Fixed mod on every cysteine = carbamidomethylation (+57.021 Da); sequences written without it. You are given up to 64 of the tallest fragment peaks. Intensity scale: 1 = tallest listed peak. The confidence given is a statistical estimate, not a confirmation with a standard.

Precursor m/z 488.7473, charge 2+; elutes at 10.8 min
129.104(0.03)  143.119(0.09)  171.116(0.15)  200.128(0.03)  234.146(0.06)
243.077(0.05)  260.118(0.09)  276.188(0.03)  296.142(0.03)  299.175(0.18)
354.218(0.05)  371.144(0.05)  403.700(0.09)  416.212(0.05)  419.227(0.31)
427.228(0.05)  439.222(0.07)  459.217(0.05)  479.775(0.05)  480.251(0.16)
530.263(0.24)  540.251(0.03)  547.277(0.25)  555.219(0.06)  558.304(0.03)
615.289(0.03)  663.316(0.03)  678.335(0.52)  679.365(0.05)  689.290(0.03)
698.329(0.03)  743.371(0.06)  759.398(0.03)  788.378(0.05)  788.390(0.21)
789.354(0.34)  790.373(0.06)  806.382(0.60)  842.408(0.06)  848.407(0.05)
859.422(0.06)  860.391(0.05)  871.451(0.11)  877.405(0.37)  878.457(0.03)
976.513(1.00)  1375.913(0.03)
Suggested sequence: VAQMQGQSK
Confidence: 0.99
Mods: none
Formula: C39H69N13O14S
Theoretical neutral mass: 975.4808 Da
Precursor mass error: -0.7 ppm
Protein match: Cytochrome P450 7B1 (Cyp7b1, Q60991)
Taxon: Mus musculus
Matched peaks: 806.38 (y7), 678.34 (y6), 877.41 (y8), 789.35 (y7-NH3), 419.23 (y4), 547.28 (y5), 530.26 (y5-NH3), 299.18 (b3), 171.12 (b2), 143.12 (a2), 403.70 (y7(2+)), 439.22 (y8(2+)), 234.15 (y2), 859.42 (y8-H2O), 788.38 (y7-H2O), 860.39 (y8-NH3), 129.10 (y1-H2O), 540.25 (b5-H2O), 615.29 (b6)

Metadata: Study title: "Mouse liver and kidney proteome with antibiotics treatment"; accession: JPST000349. In terms of species, the sample is from Mus musculus. The protease here was trypsin. Mass spectrometer used: TripleTOF 5600.